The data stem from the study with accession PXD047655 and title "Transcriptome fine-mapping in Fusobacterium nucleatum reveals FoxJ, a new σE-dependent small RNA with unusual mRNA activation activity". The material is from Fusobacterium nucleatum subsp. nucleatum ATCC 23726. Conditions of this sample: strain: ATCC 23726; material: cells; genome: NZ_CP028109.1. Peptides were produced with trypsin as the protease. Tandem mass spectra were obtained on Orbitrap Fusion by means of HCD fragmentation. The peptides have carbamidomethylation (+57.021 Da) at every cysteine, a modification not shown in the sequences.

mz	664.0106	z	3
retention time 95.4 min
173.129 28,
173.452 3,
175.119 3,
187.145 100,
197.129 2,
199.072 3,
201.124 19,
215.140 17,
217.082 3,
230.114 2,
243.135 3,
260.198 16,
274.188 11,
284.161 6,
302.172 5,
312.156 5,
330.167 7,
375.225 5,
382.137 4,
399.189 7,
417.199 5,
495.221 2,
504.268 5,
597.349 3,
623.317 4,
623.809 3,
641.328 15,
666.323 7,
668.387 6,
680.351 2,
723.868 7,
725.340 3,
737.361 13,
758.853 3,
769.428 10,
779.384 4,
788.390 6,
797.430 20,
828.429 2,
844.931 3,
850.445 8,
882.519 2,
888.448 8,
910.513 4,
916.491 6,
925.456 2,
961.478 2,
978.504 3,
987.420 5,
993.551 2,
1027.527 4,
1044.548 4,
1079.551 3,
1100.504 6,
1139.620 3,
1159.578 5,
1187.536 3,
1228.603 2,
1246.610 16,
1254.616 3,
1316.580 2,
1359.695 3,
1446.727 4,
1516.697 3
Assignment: TISLESLSDQFKHEDLK (0.99)
Modifications: none | Molecular formula: C87H140N22O31 | Calculated monoisotopic mass: 1989.0055 Da | Error: +2.3 ppm | Bond coverage: 14 of 16 | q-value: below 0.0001 | Protein match: Translation initiation factor IF-2 (infB, Q8R5Z1) | Residues: 518-534 | Residues the ladder does not order: T1-I2, L16-K17
Assignments:
173.129 28 <internal IS-CO>,
173.452 3 <unknown>,
175.119 3 <unknown>,
187.145 100 <a2>,
197.129 2 <b2-H2O>,
199.072 3 <internal ES-H2O>,
201.124 19 <internal IS>,
215.140 17 <b2>,
217.082 3 <internal ES>,
230.114 2 <unknown>,
243.135 3 <internal LE>,
260.198 16 <y2>,
274.188 11 <unknown>,
284.161 6 <b3-H2O>,
302.172 5 <b3>,
312.156 5 <internal SLE-H2O>,
330.167 7 <internal SLE>,
375.225 5 <y3>,
382.137 4 <internal HED>,
399.189 7 <unknown>,
417.199 5 <internal SLES>,
495.221 2 <internal HEDL>,
504.268 5 <y4>,
597.349 3 <unknown>,
623.317 4 <y5-H2O>,
623.809 3 <y10 2+>,
641.328 15 <y5>,
666.323 7 <unknown>,
668.387 6 <unknown>,
680.351 2 <y11 2+>,
723.868 7 <y12 2+>,
725.340 3 <unknown>,
737.361 13 <unknown>,
758.853 3 <unknown>,
769.428 10 <y6>,
779.384 4 <y13-H2O 2+>,
788.390 6 <y13 2+>,
797.430 20 <unknown>,
828.429 2 <unknown>,
844.931 3 <y14 2+>,
850.445 8 <unknown>,
882.519 2 <unknown>,
888.448 8 <y15 2+>,
910.513 4 <unknown>,
916.491 6 <y7>,
925.456 2 <unknown>,
961.478 2 <unknown>,
978.504 3 <unknown>,
987.420 5 <unknown>,
993.551 2 <unknown>,
1027.527 4 <y8-NH3>,
1044.548 4 <y8>,
1079.551 3 <unknown>,
1100.504 6 <unknown>,
1139.620 3 <unknown>,
1159.578 5 <y9>,
1187.536 3 <unknown>,
1228.603 2 <y10-H2O>,
1246.610 16 <y10>,
1254.616 3 <unknown>,
1316.580 2 <unknown>,
1359.695 3 <y11>,
1446.727 4 <y12>,
1516.697 3 <unknown>